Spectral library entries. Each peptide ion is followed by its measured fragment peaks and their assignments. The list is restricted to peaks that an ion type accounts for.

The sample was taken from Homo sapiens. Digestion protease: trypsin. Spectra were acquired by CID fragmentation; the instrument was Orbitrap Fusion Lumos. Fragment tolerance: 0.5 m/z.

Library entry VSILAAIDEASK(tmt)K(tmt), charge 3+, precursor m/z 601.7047
282.15=28 [b3-H2O];
367.28=201 [y2^2+];
376.27=748 [y1];
377.27=67 [y1 M+1];
410.77=179 [y3^2+];
413.22=28 [b4];
446.26=79 [y4^2+];
466.28=21 [b5-H2O];
484.24=29 [b5];
537.32=20 [b6-H2O];
555.35=41 [b6];
556.32=14 [b6 M+1];
568.46=224 [y6^2+];
624.98=168 [y7^2+];
660.46=202 [y8^2+];
668.39=40 [b7];
696.08=296 [y9^2+];
705.54=999 [b12-H2O^2+];
714.52=316 [b12^2+];
752.50=87 [y10^2+];
809.12=31 [y11^2+];
912.47=26 [b9];
965.52=27 [b10-H2O];
983.51=111 [b10];
984.51=46 [b10 M+1];
1070.59=29 [b11]
Probability correct: 99%

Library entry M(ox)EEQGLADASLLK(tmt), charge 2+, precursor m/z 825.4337
376.26=999 [y1];
377.20=51 [y1 M+1];
406.05=72 [b3];
489.35=622 [y2];
534.19=100 [b4];
591.36=54 [b5];
602.43=258 [y3];
603.33=70 [y3 M+1];
686.22=70 [b6-H2O];
687.25=99 [b6-NH3];
689.42=328 [y4];
690.34=64 [y4 M+1];
704.23=190 [b6];
760.51=305 [y5];
761.68=64 [y5 M+1];
775.36=171 [b7];
776.23=60 [b7 M+1];
816.73=269 [prec-H2O^2+];
875.48=473 [y6];
876.51=84 [y6 M+1];
890.41=145 [b8];
943.46=59 [b9-H2O];
946.60=650 [y7];
947.63=110 [y7 M+1];
961.31=108 [b9];
1030.40=59 [b10-H2O];
1048.41=100 [b10];
1059.67=99 [y8];
1116.72=289 [y9];
1117.67=70 [y9 M+1];
1143.51=133 [b11-H2O];
1161.53=296 [b11];
1162.57=56 [b11 M+1];
1244.77=93 [y10];
1256.59=116 [b12-H2O];
1257.63=135 [b12-NH3];
1274.69=588 [b12];
1275.59=177 [b12 M+1]
Probability correct: 99%